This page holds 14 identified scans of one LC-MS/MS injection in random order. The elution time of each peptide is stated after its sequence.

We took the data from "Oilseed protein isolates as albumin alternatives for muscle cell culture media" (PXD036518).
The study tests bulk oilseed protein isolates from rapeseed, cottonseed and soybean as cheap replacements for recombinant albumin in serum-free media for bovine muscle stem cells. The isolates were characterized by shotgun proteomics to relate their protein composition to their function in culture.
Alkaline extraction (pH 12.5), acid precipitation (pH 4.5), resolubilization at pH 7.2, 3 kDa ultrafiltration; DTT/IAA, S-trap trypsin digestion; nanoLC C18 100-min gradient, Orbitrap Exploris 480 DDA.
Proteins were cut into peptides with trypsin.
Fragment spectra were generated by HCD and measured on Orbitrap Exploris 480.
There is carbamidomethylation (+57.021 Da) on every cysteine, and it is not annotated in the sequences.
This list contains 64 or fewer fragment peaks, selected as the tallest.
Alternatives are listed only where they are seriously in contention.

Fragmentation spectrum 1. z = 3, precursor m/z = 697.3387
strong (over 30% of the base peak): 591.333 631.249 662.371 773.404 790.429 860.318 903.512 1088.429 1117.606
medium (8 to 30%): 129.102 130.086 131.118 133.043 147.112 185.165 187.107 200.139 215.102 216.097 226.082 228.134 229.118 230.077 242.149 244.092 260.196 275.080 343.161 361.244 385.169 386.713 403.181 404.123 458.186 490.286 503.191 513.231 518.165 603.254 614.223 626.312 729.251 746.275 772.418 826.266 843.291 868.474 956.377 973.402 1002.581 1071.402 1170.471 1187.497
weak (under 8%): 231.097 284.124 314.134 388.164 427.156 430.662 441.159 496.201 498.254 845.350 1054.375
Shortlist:
1) NECNLDNLDVLQATETIK [very high, 99%]
Marked peaks: 790.429 -> y7, 662.371 -> y6, 903.512 -> y8, 773.404 -> y7-NH3, 591.333 -> y5, 1088.429 -> b9, 631.249 -> b5, 860.318 -> b7, 1117.606 -> y10, 746.275 -> b6, 147.112 -> y1, 1002.581 -> y9, 361.244 -> y3, 843.291 -> b7-NH3, 518.165 -> b4, 244.092 -> b2, 242.149 -> int. LQ, 404.123 -> b3, 772.418 -> y7-H2O, 490.286 -> y4, 386.713 -> y7-H2O++, 216.097 -> a2, 1071.402 -> b9-NH3, 187.107 -> int. DV-CO, 614.223 -> b5-NH3, 229.118 -> int. LD, 973.402 -> b8, 343.161 -> int. NLD, 230.077 -> int. DN, 260.196 -> y2, 130.086 -> y1-NH3, 133.043 -> C(cam) immonium, 228.134 -> int. NL, 275.080 -> int. CN, 458.186 -> int. DNLD, 503.191 -> int. CNLD, 1170.471 -> b10-NH3, 956.377 -> b8-NH3, 1187.497 -> b10, 129.102 -> y1-H2O, 729.251 -> b6-NH3, 226.082 -> b2-H2O, 200.139 -> int. NL-CO, 603.254 -> a5, 215.102 -> int. DV, 403.181 -> int. ATET, 388.164 -> int. CNL, 231.097 -> int. TE
RT: 56.2 min

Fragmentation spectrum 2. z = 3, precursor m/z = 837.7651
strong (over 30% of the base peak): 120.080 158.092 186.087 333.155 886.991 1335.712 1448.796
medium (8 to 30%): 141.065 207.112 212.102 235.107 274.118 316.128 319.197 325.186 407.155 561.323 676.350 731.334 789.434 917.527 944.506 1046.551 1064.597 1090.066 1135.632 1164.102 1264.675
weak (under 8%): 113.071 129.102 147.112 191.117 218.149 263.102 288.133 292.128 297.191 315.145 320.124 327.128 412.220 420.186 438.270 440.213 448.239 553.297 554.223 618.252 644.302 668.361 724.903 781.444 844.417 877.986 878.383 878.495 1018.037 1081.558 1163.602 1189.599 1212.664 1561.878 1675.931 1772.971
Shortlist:
1) NAFSGFDPNIIAEAFKIDIETAK [very high, 99%]
Marked peaks: 120.080 -> F immonium, 158.092 -> a2, 886.991 -> y16++, 186.087 -> b2, 333.155 -> b3, 1335.712 -> y12, 1448.796 -> y13, 325.186 -> int. PNI, 1090.066 -> y20++, 212.102 -> int. PN, 1264.675 -> y11, 274.118 -> int. FSG-H2O, 944.506 -> y17++, 1046.551 -> y19++, 1135.632 -> y10, 1064.597 -> y9, 789.434 -> y7, 316.128 -> b3-NH3, 235.107 -> int. FS, 561.323 -> y5, 319.197 -> y3, 407.155 -> int. SGFD, 1164.102 -> y21++ isotope, 917.527 -> y8, 207.112 -> int. FS-CO, 676.350 -> y6, 440.213 -> int. DPNI, 448.239 -> y4, 315.145 -> b3-H2O, 218.149 -> y2, 129.102 -> y1-H2O, 438.270 -> int. PNII, 147.112 -> y1, 1018.037 -> y18++, 1163.602 -> y21++, 1772.971 -> y16, 1561.878 -> y14, 327.128 -> int. DPN, 292.128 -> int. FSG, 724.903 -> y13++, 781.444 -> y14++, 420.186 -> b4, 878.495 -> y16-H2O++ isotope, 1081.558 -> y20-NH3++, 320.124 -> int. GFD, 668.361 -> y12++, 263.102 -> int. FD, 877.986 -> y16-H2O++, 1675.931 -> y15
RT: 67.6 min

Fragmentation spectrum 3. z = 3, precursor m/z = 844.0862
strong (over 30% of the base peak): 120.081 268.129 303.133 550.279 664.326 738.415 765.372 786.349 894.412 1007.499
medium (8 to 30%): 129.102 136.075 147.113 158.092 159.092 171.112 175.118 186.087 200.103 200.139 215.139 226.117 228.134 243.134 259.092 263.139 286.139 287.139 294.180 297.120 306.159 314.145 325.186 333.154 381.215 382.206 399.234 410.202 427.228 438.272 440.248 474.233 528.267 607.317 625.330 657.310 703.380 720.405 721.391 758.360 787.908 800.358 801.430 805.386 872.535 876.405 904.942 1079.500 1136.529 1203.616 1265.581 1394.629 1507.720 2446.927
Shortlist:
1) QANLPTIPSTLEEELETNPFMR [very high, 99%]
Marked peaks: 894.412 -> y7, 550.279 -> y4, 765.372 -> y6, 738.415 -> b7, 1007.499 -> y8, 664.326 -> y5, 120.081 -> F immonium, 268.129 -> int. PST-H2O, 1136.529 -> y9, 720.405 -> b7-H2O, 721.391 -> b7-NH3, 314.145 -> b3, 175.118 -> y1, 1265.581 -> y10, 1394.629 -> y11, 297.120 -> b3-NH3, 528.267 -> int. PSTLE, 427.228 -> b4, 657.310 -> int. PSTLEE, 200.103 -> b2, 876.405 -> y7-H2O, 410.202 -> b4-NH3, 186.087 -> int. AN, 259.092 -> int. EE, 158.092 -> y1-NH3, 215.139 -> int. TI, 306.159 -> y2, 325.186 -> int. NLP, 607.317 -> b6-H2O, 200.139 -> int. NL-CO, 228.134 -> int. NL, 399.234 -> a4, 243.134 -> int. LE, 625.330 -> b6, 1507.720 -> y12, 286.139 -> int. PST
RT: 67.1 min

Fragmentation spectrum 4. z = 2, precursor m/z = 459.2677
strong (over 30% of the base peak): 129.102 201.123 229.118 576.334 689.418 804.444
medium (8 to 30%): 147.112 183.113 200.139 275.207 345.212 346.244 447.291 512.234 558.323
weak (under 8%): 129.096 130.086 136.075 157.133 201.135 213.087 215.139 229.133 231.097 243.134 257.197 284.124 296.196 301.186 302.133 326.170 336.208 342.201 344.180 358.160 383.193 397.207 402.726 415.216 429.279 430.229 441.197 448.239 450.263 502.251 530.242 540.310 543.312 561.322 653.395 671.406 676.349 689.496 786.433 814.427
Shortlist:
1) IDIETAKK [very high, 99%]
Marked peaks: 804.444 -> y7, 689.418 -> y6, 229.118 -> b2, 201.123 -> a2, 576.334 -> y5, 129.102 -> y1-H2O, 447.291 -> y4, 275.207 -> y2, 345.212 -> y6++, 558.323 -> y5-H2O, 200.139 -> int. AK, 147.112 -> y1, 346.244 -> y3, 243.134 -> int. IE, 786.433 -> y7-H2O, 301.186 -> int. TAK, 402.726 -> y7++, 130.086 -> y1-NH3, 257.197 -> y2-H2O, 344.180 -> int. IET, 215.139 -> int. IE-CO, 358.160 -> int. DIE, 213.087 -> int. ET-H2O, 671.406 -> y6-H2O, 284.124 -> int. ETA-H2O, 342.201 -> b3, 429.279 -> y4-H2O, 326.170 -> int. IET-H2O, 430.229 -> int. ETAK, 415.216 -> int. IETA, 231.097 -> int. ET, 302.133 -> int. ETA, 450.263 -> p-H2O++, 336.208 -> y6-H2O++
RT: 31.0 min

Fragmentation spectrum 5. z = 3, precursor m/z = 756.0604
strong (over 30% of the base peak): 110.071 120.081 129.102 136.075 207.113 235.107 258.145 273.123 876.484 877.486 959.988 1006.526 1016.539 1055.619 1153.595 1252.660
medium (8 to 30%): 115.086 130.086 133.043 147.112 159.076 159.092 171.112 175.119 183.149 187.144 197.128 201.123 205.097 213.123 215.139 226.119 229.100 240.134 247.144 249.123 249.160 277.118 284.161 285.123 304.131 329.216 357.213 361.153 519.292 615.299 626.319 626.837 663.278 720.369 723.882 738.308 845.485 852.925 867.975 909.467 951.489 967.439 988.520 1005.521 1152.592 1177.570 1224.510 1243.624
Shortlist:
1) AYLTLEELRPLPEDTNTYK [very high, 99%]
Marked peaks: 207.113 -> a2, 136.075 -> Y immonium, 235.107 -> b2, 129.102 -> y1-H2O, 959.988 -> y16++, 1016.539 -> y17++, 147.112 -> y1, 909.467 -> y15++, 852.925 -> y14++, 626.319 -> y5, 967.439 -> y8, 130.086 -> y1-NH3, 723.882 -> y12++, 1177.570 -> y10
RT: 52.5 min

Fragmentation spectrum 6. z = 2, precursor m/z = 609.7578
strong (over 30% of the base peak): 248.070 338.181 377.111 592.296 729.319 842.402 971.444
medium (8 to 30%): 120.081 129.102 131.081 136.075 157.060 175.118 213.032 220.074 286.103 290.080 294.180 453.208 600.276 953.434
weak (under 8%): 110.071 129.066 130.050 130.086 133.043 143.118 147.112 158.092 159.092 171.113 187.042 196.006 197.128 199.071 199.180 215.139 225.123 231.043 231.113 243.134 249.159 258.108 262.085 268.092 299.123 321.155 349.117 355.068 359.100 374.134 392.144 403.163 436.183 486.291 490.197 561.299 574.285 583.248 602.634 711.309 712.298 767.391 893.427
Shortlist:
1) SCEIEFDYR [very high, 99%]
Marked peaks: 338.181 -> y2, 971.444 -> y7, 842.402 -> y6, 729.319 -> y5, 248.070 -> b2, 377.111 -> b3, 600.276 -> y4, 120.081 -> F immonium, 220.074 -> a2, 175.118 -> y1, 953.434 -> y7-H2O, 290.080 -> int. CE, 136.075 -> Y immonium, 453.208 -> y3, 133.043 -> C(cam) immonium, 711.309 -> y5-H2O, 321.155 -> y2-NH3, 262.085 -> int. CE-CO, 215.139 -> int. EI-CO, 158.092 -> y1-NH3, 243.134 -> int. EI, 436.183 -> y3-NH3, 490.197 -> b4, 583.248 -> y4-NH3, 403.163 -> int. CEI, 225.123 -> int. EI-H2O, 392.144 -> int. EFD, 359.100 -> b3-H2O, 349.117 -> a3, 374.134 -> int. EFD-H2O, 712.298 -> y5-NH3
RT: 44.6 min

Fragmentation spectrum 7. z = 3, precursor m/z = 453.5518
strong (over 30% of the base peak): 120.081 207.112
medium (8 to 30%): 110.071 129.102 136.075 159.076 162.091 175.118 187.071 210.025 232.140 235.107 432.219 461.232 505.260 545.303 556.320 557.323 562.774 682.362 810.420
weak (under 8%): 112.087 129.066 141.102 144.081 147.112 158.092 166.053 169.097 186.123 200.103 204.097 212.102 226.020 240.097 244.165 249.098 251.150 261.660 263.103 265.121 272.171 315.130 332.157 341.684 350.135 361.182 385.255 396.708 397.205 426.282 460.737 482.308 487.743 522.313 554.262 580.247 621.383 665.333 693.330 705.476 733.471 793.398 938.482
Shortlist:
1) SFDAQQHLAEGR [very high, 99%]
Marked peaks: 207.112 -> a2, 120.081 -> F immonium, 682.362 -> y6, 545.303 -> y5, 432.219 -> y4, 562.774 -> y10++, 175.118 -> y1, 110.071 -> H immonium, 232.140 -> y2, 810.420 -> y7, 235.107 -> b2, 505.260 -> y9++, 159.076 -> int. DA-CO, 461.232 -> y8-NH3++, 187.071 -> int. DA, 341.684 -> y6++, 460.737 -> y8-H2O++, 554.262 -> y10-NH3++, 315.130 -> int. DAQ, 361.182 -> y3, 251.150 -> int. HL, 793.398 -> y7-NH3, 112.087 -> R-NH3 immonium, 263.103 -> int. FD, 397.205 -> y7-NH3++, 158.092 -> y1-NH3, 396.708 -> y7-H2O++, 350.135 -> b3, 200.103 -> int. AQ, 665.333 -> y6-NH3, 938.482 -> y8
RT: 33.3 min

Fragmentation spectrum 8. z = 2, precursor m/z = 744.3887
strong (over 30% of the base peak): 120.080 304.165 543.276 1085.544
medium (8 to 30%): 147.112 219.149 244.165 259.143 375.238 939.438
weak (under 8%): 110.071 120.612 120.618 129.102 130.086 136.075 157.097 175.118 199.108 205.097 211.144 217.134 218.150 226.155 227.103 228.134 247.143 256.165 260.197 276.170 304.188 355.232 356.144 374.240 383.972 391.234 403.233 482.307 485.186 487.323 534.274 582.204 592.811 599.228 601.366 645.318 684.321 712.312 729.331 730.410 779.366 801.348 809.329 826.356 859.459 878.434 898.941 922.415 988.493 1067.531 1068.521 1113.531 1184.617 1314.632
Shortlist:
1) VGFVPEEENLNIK [very high, 99%]
Marked peaks: 1085.544 -> y9, 120.080 -> F immonium, 304.165 -> b3, 543.276 -> y9++, 375.238 -> a4, 219.149 -> int. FV-CO, 147.112 -> y1, 403.233 -> b4, 157.097 -> b2, 129.102 -> a2, 988.493 -> y8, 712.312 -> int. PEEENL, 1068.521 -> y9-NH3, 730.410 -> y6, 1184.617 -> y10, 601.366 -> y5, 599.228 -> int. PEEEN, 356.144 -> int. PEE, 130.086 -> y1-NH3, 227.103 -> int. PE, 276.170 -> a3, 487.323 -> y4, 592.811 -> y10++, 374.240 -> y3, 199.108 -> int. PE-CO, 205.097 -> int. GF, 485.186 -> int. PEEE, 1067.531 -> y9-H2O, 228.134 -> int. NL, 534.274 -> y9-H2O++, 260.197 -> y2, 247.143 -> int. FV
RT: 49.7 min

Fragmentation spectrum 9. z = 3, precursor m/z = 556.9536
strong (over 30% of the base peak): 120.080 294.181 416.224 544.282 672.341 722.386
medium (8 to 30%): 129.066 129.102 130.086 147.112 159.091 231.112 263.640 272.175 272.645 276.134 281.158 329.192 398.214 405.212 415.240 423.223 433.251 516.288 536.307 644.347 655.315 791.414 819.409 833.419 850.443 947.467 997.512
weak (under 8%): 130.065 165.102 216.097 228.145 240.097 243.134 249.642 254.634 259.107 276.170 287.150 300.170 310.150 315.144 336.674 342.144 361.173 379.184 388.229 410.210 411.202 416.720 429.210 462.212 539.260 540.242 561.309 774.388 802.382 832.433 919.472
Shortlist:
1) RATSQQFQWIEFK [very high, 99%]
Marked peaks: 120.080 -> F immonium, 672.341 -> b6, 544.282 -> b5, 722.386 -> y5, 294.181 -> y2, 416.224 -> b4, 159.091 -> W immonium, 405.212 -> y3-H2O, 536.307 -> y4, 833.419 -> y6-NH3, 423.223 -> y3, 644.347 -> a6, 850.443 -> y6, 147.112 -> y1, 997.512 -> y7, 263.640 -> b5-H2O++, 329.192 -> b3, 947.467 -> b8, 516.288 -> a5, 129.102 -> y1-H2O, 272.645 -> b5++, 398.214 -> b4-H2O, 819.409 -> b7, 276.134 -> int. QF, 655.315 -> b6-NH3, 791.414 -> a7, 130.086 -> y1-NH3, 272.175 -> int. WI-CO, 429.210 -> int. WIE, 832.433 -> y6-H2O, 336.674 -> b6++, 165.102 -> b3++, 243.134 -> int. IE, 300.170 -> int. WI, 462.212 -> int. FQW, 388.229 -> a4, 411.202 -> int. WIE-H2O, 315.144 -> int. QW, 228.145 -> b2, 802.382 -> b7-NH3, 416.720 -> y6-H2O++, 919.472 -> a8, 276.170 -> y2-H2O, 410.210 -> b7++, 216.097 -> int. SQ, 287.150 -> int. QW-CO
RT: 47.2 min

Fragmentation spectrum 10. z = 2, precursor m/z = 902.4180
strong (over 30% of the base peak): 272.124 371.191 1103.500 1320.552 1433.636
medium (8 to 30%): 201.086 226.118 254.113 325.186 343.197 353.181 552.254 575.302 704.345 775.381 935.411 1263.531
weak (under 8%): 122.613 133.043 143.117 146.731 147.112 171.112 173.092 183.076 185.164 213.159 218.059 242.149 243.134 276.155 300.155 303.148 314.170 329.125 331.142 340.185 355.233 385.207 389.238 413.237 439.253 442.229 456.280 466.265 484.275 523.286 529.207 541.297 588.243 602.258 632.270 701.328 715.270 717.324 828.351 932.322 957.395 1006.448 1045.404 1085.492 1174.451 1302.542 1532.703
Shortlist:
1) EAAVLGCPACAEGELEK [very high, 99%]
Marked peaks: 1103.500 -> y10, 1320.552 -> y12, 272.124 -> b3, 1433.636 -> y13, 371.191 -> b4, 1263.531 -> y11, 343.197 -> a4, 353.181 -> b4-H2O, 201.086 -> b2, 575.302 -> y5, 935.411 -> y8, 254.113 -> b3-H2O, 775.381 -> y7, 704.345 -> y6, 552.254 -> y10++, 484.275 -> b5, 632.270 -> y11++, 242.149 -> int. AAV, 331.142 -> int. LGC, 1006.448 -> y9, 143.117 -> int. AV-CO, 466.265 -> b5-H2O, 133.043 -> C(cam) immonium, 456.280 -> a5, 529.207 -> int. PACAE, 1532.703 -> y14, 541.297 -> b6, 389.238 -> y3, 171.112 -> int. AV, 355.233 -> int. AAVL, 173.092 -> a2, 523.286 -> b6-H2O, 213.159 -> int. VL, 701.328 -> b7, 147.112 -> y1, 1085.492 -> y10-H2O, 717.324 -> y13++, 243.134 -> int. EL, 276.155 -> y2, 185.164 -> int. VL-CO, 218.059 -> int. GC, 329.125 -> int. CPA, 1302.542 -> y12-H2O, 300.155 -> int. GEL, 183.076 -> b2-H2O
RT: 44.8 min

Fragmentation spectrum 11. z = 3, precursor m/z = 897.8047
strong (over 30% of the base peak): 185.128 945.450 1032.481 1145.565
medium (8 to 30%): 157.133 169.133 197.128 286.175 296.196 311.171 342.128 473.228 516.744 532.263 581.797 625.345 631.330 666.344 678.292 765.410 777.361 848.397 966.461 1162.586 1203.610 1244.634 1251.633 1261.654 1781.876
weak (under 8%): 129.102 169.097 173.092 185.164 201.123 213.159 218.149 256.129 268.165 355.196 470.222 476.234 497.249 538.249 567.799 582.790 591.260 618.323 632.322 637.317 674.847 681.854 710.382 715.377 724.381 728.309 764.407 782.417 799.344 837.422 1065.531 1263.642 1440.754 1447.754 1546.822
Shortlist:
1) IATPVNWKPDEPVVISPAVSDEEAK [high, 90%]
Marked peaks: 945.450 -> y9, 1032.481 -> y10, 1145.565 -> y11, 185.128 -> b2, 473.228 -> y9++, 678.292 -> y6, 1244.634 -> y12, 286.175 -> b3, 777.361 -> y7, 848.397 -> y8, 197.128 -> int. PV, 169.133 -> int. PV-CO, 157.133 -> a2, 625.345 -> int. PVNWK, 311.171 -> int. PVN, 1203.610 -> y22++, 342.128 -> int. PDE, 1781.876 -> y17, 296.196 -> int. PVV, 1251.633 -> b11, 516.744 -> y10++, 476.234 -> y4, 782.417 -> b7, 1447.754 -> b13, 169.097 -> int. PA, 1546.822 -> b14, 724.381 -> b13++, 218.149 -> y2, 497.249 -> int. PVNW, 173.092 -> int. AT, 185.164 -> int. VI-CO, 715.377 -> b13-H2O++, 674.847 -> b12++, 129.102 -> y1-H2O, 268.165 -> b3-H2O, 591.260 -> y5, 470.222 -> int. KPDE, 256.129 -> int. SPA, 1440.754 -> y14, 538.249 -> int. PDEPV, 213.159 -> int. VI, 637.317 -> int. PDEPVV, 201.123 -> y2-NH3, 355.196 -> int. SPAV, 764.407 -> b7-H2O
RT: 52.3 min

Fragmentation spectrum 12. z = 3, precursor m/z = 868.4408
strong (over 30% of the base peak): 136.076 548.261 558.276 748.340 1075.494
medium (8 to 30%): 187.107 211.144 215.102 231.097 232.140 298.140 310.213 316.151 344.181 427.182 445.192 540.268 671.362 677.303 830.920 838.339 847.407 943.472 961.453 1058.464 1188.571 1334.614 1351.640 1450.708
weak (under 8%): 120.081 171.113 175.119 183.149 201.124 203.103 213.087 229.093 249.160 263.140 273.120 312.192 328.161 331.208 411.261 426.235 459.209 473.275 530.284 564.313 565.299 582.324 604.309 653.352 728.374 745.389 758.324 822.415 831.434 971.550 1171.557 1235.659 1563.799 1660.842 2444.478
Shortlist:
1) DVTELIGNTPLVYLNNVAEGCVGR [very high, 99%]
Marked peaks: 748.340 -> y7, 1075.494 -> y10, 558.276 -> b5, 548.261 -> y5, 136.076 -> Y immonium, 1351.640 -> y12, 445.192 -> b4, 427.182 -> b4-H2O, 677.303 -> y6, 847.407 -> y8, 1188.571 -> y11, 961.453 -> y9, 187.107 -> a2, 231.097 -> int. TE, 215.102 -> b2, 232.140 -> y2, 344.181 -> int. TEL, 298.140 -> b3-H2O, 671.362 -> b6, 211.144 -> int. PL, 943.472 -> b9, 540.268 -> b5-H2O, 310.213 -> int. PLV, 1334.614 -> y12-NH3, 1450.708 -> y13, 1058.464 -> y10-NH3, 316.151 -> b3, 830.920 -> y15++, 530.284 -> a5, 331.208 -> y3, 1660.842 -> y15, 183.149 -> int. PL-CO, 229.093 -> int. NN, 175.119 -> y1, 203.103 -> int. TE-CO, 653.352 -> b6-H2O, 263.140 -> int. VY, 1171.557 -> y11-NH3, 312.192 -> int. TPL, 328.161 -> int. NNV, 473.275 -> int. PLVY, 1235.659 -> b12-NH3, 273.120 -> int. GNT, 411.261 -> int. TPLV, 1563.799 -> y14, 171.113 -> int. IG, 213.087 -> int. TE-H2O, 201.124 -> int. VT, 822.415 -> y15-NH3++, 426.235 -> int. NTPL
RT: 69.7 min

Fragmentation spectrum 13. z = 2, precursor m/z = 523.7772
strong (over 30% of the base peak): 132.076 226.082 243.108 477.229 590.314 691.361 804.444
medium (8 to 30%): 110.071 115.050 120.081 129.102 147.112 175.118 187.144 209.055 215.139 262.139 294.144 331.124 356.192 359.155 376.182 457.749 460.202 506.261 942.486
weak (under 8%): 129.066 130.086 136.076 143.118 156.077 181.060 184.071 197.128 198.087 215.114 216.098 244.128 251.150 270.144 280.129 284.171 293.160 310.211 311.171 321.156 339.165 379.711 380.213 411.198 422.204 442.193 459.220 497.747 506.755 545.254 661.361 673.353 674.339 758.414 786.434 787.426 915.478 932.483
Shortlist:
1) NQITITNDK [very high, 99%]
Marked peaks: 691.361 -> y6, 243.108 -> b2, 804.444 -> y7, 477.229 -> y4, 226.082 -> b2-NH3, 590.314 -> y5, 376.182 -> y3, 129.102 -> y1-H2O, 262.139 -> y2, 147.112 -> y1, 356.192 -> b3, 187.144 -> int. IT-CO, 215.139 -> int. IT, 331.124 -> int. TND, 460.202 -> y4-NH3, 457.749 -> y8-H2O++, 359.155 -> y3-NH3, 130.086 -> y1-NH3, 197.128 -> int. IT-H2O, 215.114 -> a2, 198.087 -> int. TN-H2O, 459.220 -> y4-H2O, 339.165 -> b3-NH3, 674.339 -> y6-NH3, 915.478 -> y8-NH3, 786.434 -> y7-H2O, 673.353 -> y6-H2O, 216.098 -> int. TN, 244.128 -> y2-H2O
RT: 32.4 min

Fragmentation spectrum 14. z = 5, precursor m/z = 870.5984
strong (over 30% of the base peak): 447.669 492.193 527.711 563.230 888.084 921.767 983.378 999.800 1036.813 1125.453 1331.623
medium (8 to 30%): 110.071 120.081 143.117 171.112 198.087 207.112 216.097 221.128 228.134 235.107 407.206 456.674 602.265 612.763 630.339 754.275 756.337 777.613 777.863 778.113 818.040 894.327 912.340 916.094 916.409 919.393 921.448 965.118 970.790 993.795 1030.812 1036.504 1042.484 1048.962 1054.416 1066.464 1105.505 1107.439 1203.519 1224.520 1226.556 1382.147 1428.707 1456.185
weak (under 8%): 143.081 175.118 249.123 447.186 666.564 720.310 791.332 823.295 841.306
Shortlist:
1) M[Oxidation]GTSM[Oxidation]VDSAAAAVQSFTPINQIHQHLCAFHFYAYDMTR [very high, 99%]
Marked peaks: 888.084 -> y21+++, 1331.623 -> y21++, 921.767 -> y22+++, 1125.453 -> b12, 999.800 -> y24+++, 983.378 -> b10, 919.393 -> y7, 912.340 -> b9, 1066.464 -> y8, 1048.962 -> y16++, 1054.416 -> b11, 120.081 -> F immonium, 970.790 -> y23+++, 1226.556 -> y19++, 407.206 -> y3, 228.134 -> int. VQ, 1203.519 -> y9, 602.265 -> y9++, 1042.484 -> y25+++, 216.097 -> int. QS, 235.107 -> int. SF, 1105.505 -> y17++, 916.409 -> y14++, 143.117 -> int. AV-CO, 1382.147 -> y22++, 818.040 -> y19+++, 756.337 -> y6, 110.071 -> H immonium, 171.112 -> int. AV, 1107.439 -> b12-H2O, 221.128 -> int. FT-CO, 1224.520 -> b13, 894.327 -> b9-H2O, 207.112 -> int. SF-CO, 198.087 -> int. QS-H2O, 754.275 -> b7, 841.306 -> b8, 823.295 -> b8-H2O, 175.118 -> y1, 143.081 -> int. AA, 791.332 -> y12++, 249.123 -> int. FT
RT: 58.7 min